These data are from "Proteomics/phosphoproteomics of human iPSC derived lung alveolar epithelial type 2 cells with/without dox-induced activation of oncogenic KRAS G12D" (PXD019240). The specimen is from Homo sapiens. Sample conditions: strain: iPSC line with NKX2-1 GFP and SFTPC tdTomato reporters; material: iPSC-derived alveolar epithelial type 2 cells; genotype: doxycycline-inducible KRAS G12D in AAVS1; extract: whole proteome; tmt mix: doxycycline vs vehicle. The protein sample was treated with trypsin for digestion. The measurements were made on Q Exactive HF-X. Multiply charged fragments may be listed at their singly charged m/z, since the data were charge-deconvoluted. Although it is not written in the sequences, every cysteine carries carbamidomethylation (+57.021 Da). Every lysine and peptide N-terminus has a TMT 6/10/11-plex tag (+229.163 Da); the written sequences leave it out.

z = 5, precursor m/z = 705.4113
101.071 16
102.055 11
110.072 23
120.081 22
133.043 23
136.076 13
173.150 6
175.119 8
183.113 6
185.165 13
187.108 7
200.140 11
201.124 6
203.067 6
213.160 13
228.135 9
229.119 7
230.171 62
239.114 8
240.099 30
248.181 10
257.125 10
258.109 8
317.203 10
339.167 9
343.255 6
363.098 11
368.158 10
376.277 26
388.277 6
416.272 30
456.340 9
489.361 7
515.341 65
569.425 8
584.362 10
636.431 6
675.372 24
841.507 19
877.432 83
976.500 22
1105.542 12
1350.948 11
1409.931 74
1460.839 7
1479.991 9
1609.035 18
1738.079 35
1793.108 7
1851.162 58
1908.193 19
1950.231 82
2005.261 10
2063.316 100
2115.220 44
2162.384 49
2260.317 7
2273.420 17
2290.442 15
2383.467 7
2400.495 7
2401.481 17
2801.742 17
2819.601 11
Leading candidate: SVVCSDVEQQVIVIEEEKKFLK [0.99]
Monoisotopic mass: 3522.0190 Da
Cleavages seen: 19 of 21
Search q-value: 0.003
Species: Homo sapiens
Fragment matches: 101.071 is imm(Q), 102.055 is imm(E), 120.081 is imm(F), 133.043 is imm(C(cam)), 185.165 is internal VI-CO, 200.140 is internal QV-CO, 201.124 is internal VE-CO, 203.067 is internal SD, 213.160 is internal VI, 228.135 is internal QV, 229.119 is internal VE, 230.171 is whole tag, 240.099 is internal EQ-H2O, 257.125 is internal QQ, 258.109 is internal EQ, 317.203 is b1, 363.098 is internal CSD, 376.277 is y1, 388.277 is a2, 416.272 is b2, 489.361 is y2, 515.341 is b3, 636.431 is y3, 675.372 is b4, 877.432 is b6, 976.500 is b7, 1105.542 is b8, 1350.948 is y5, 1479.991 is y6, 1609.035 is y7, 1738.079 is y8, 1851.162 is y9, 1950.231 is y10, 2063.316 is y11, 2162.384 is y12, 2273.420 is y13-NH3, 2290.442 is y13, 2400.495 is y14-H2O, 2401.481 is y14-NH3